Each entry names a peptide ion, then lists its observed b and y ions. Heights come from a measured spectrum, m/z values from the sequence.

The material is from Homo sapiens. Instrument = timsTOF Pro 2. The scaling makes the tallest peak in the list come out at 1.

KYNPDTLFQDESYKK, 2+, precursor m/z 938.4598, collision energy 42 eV
406.208 (rel. int. 0.750) [b3+], 654.346 (rel. int. 1.000) [y5+], 719.336 (rel. int. 0.679) [b6+], 1044.500 (rel. int. 0.560) [y8+], 1258.631 (rel. int. 0.155) [y10+]

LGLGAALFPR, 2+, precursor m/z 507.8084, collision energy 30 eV
532.324 (rel. int. 0.401) [y4+], 596.377 (rel. int. 0.667) [b7+], 603.361 (rel. int. 0.390) [y5+], 674.398 (rel. int. 0.678) [y6+], 731.420 (rel. int. 0.593) [y7+]
844.504 (rel. int. 1.000) [y8+], 901.525 (rel. int. 0.774) [y9+]

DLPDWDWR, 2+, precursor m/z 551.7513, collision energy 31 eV
361.198 (rel. int. 0.596) [y2+], 476.225 (rel. int. 0.449) [y3+], 627.277 (rel. int. 1.000) [b5+], 662.305 (rel. int. 0.674) [y4+], 777.331 (rel. int. 0.904) [y5+]
874.384 (rel. int. 0.624) [y6+]

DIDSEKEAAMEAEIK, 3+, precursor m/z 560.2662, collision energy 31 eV
260.197 (rel. int. 0.562) [y2+], 360.683 (rel. int. 0.253) [y6++], 389.239 (rel. int. 0.554) [y3+], 431.177 (rel. int. 0.565) [b4+], 431.721 (rel. int. 0.535) [y8++]
460.277 (rel. int. 0.379) [y4+], 560.289 (rel. int. 0.583) [y10++], 589.319 (rel. int. 0.788) [y5+], 668.327 (rel. int. 0.472) [y12++], 688.315 (rel. int. 0.401) [b6+]
720.360 (rel. int. 0.413) [y6+], 725.840 (rel. int. 1.000) [y13++], 791.397 (rel. int. 0.383) [y7+], 862.434 (rel. int. 0.234) [y8+], 888.395 (rel. int. 0.673) [b8+]
991.477 (rel. int. 0.257) [y9+], 1090.472 (rel. int. 0.219) [b10+]

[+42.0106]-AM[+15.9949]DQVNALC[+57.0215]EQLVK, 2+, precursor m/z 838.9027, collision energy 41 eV
504.176 (rel. int. 1.000) [b4+], 603.244 (rel. int. 0.591) [b5+], 776.397 (rel. int. 0.838) [y6+], 788.324 (rel. int. 0.468) [b7+], 960.518 (rel. int. 0.377) [y8+]
1074.561 (rel. int. 0.390) [y9+], 1173.630 (rel. int. 0.714) [y10+]

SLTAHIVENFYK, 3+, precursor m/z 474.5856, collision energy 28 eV
310.176 (rel. int. 0.426) [y2+], 457.245 (rel. int. 0.314) [y3+], 510.267 (rel. int. 0.372) [b5+], 525.274 (rel. int. 0.497) [y8++], 611.317 (rel. int. 0.841) [y10++]
667.859 (rel. int. 0.476) [y11++], 700.330 (rel. int. 0.588) [y5+], 722.420 (rel. int. 0.189) [b7+], 799.398 (rel. int. 1.000) [y6+], 851.462 (rel. int. 0.297) [b8+]
912.483 (rel. int. 0.432) [y7+], 1049.542 (rel. int. 0.193) [y8+]

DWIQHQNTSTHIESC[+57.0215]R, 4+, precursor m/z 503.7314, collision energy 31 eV
302.114 (rel. int. 0.388) [b2+], 335.150 (rel. int. 0.221) [y2+], 401.187 (rel. int. 0.261) [y6++], 422.182 (rel. int. 0.321) [y3+], 495.227 (rel. int. 0.275) [y8++]
545.751 (rel. int. 0.152) [y9++], 551.224 (rel. int. 0.365) [y4+], 602.772 (rel. int. 0.324) [y10++], 664.308 (rel. int. 1.000) [y5+], 666.802 (rel. int. 0.302) [y11++]
735.331 (rel. int. 0.225) [y12++], 799.360 (rel. int. 0.285) [y13++], 801.367 (rel. int. 0.172) [y6+], 902.415 (rel. int. 0.095) [y7+], 1090.495 (rel. int. 0.077) [y9+]
1204.537 (rel. int. 0.097) [y10+]

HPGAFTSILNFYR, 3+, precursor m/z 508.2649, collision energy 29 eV
338.182 (rel. int. 0.373) [y2+], 363.178 (rel. int. 0.488) [b4+], 485.251 (rel. int. 0.182) [y3+], 510.246 (rel. int. 0.415) [b5+], 599.294 (rel. int. 1.000) [y4+]
611.294 (rel. int. 0.282) [b6+], 698.326 (rel. int. 0.655) [b7+], 712.378 (rel. int. 0.670) [y5+], 811.410 (rel. int. 0.233) [b8+], 825.462 (rel. int. 0.491) [y6+]
912.494 (rel. int. 0.258) [y7+]

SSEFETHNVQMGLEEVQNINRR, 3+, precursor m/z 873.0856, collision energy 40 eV
304.114 (rel. int. 0.587) [b3+], 580.225 (rel. int. 0.533) [b5+], 681.273 (rel. int. 0.446) [b6+], 730.827 (rel. int. 0.495) [b13++], 818.332 (rel. int. 0.707) [b7+]
900.463 (rel. int. 1.000) [y15++], 932.374 (rel. int. 0.288) [b8+], 968.992 (rel. int. 0.734) [y16++], 1019.516 (rel. int. 0.255) [y17++], 1084.037 (rel. int. 0.413) [y18++]

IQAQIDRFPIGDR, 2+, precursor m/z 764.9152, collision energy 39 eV
313.187 (rel. int. 1.000) [b3+], 347.167 (rel. int. 0.721) [y3+], 554.330 (rel. int. 0.590) [b5+], 557.304 (rel. int. 0.646) [y5+], 669.357 (rel. int. 0.783) [b6+]
860.474 (rel. int. 0.472) [y7+], 1069.579 (rel. int. 0.528) [b9+]

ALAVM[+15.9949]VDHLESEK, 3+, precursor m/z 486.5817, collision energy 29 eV
256.166 (rel. int. 0.502) [b3+], 363.187 (rel. int. 0.447) [y3+], 478.738 (rel. int. 0.655) [y8++], 492.230 (rel. int. 0.804) [y4+], 552.255 (rel. int. 1.000) [y9++]
601.338 (rel. int. 0.411) [b6+], 601.790 (rel. int. 0.309) [y10++], 605.314 (rel. int. 0.611) [y5+], 637.308 (rel. int. 0.793) [y11++], 693.850 (rel. int. 0.396) [y12++]
716.365 (rel. int. 0.218) [b7+], 742.373 (rel. int. 0.305) [y6+], 857.400 (rel. int. 0.560) [y7+], 956.468 (rel. int. 0.389) [y8+], 1103.504 (rel. int. 0.455) [y9+]

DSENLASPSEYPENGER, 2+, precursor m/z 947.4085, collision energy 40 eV
446.152 (rel. int. 1.000) [b4+], 559.236 (rel. int. 0.679) [b5+], 630.273 (rel. int. 0.547) [b6+], 701.321 (rel. int. 0.553) [y6+], 717.305 (rel. int. 0.658) [b7+]
814.358 (rel. int. 0.305) [b8+], 864.385 (rel. int. 0.884) [y7+], 993.427 (rel. int. 0.963) [y8+], 1030.432 (rel. int. 0.311) [b10+], 1080.459 (rel. int. 0.547) [y9+]
1177.512 (rel. int. 0.347) [y10+], 1193.496 (rel. int. 0.337) [b11+], 1264.544 (rel. int. 0.053) [y11+], 1335.581 (rel. int. 0.389) [y12+]

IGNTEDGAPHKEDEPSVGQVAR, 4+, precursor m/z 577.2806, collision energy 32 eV
285.156 (rel. int. 0.409) [b3+], 345.224 (rel. int. 0.482) [y3+], 386.203 (rel. int. 0.406) [b4+], 407.233 (rel. int. 0.657) [y8++], 473.283 (rel. int. 0.604) [y4+]
529.267 (rel. int. 0.337) [y10++], 530.305 (rel. int. 1.000) [y5+], 625.294 (rel. int. 0.185) [b12++], 629.373 (rel. int. 0.739) [y6+], 657.836 (rel. int. 0.597) [y12++]
687.294 (rel. int. 0.376) [b7+], 716.405 (rel. int. 0.346) [y7+], 726.365 (rel. int. 0.706) [y13++], 747.329 (rel. int. 0.667) [b14++], 774.892 (rel. int. 0.508) [y14++]
795.855 (rel. int. 0.465) [b15++], 810.410 (rel. int. 0.363) [y15++], 813.458 (rel. int. 0.409) [y8+], 838.921 (rel. int. 0.475) [y16++], 839.371 (rel. int. 0.188) [b16++]
896.435 (rel. int. 0.340) [y17++], 942.500 (rel. int. 0.152) [y9+], 960.956 (rel. int. 0.624) [y18++], 1057.527 (rel. int. 0.307) [y10+], 1120.538 (rel. int. 0.066) [b11+]
1314.665 (rel. int. 0.231) [y12+]

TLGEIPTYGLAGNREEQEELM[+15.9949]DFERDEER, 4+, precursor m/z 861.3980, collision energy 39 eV
304.162 (rel. int. 0.735) [y2+], 401.203 (rel. int. 0.505) [b4+], 433.204 (rel. int. 0.706) [y3+], 490.725 (rel. int. 1.000) [y7++], 514.287 (rel. int. 0.554) [b5+]
678.298 (rel. int. 0.368) [y10++], 712.388 (rel. int. 0.289) [b7+], 1078.464 (rel. int. 0.696) [y16++], 1101.040 (rel. int. 0.706) [b20++]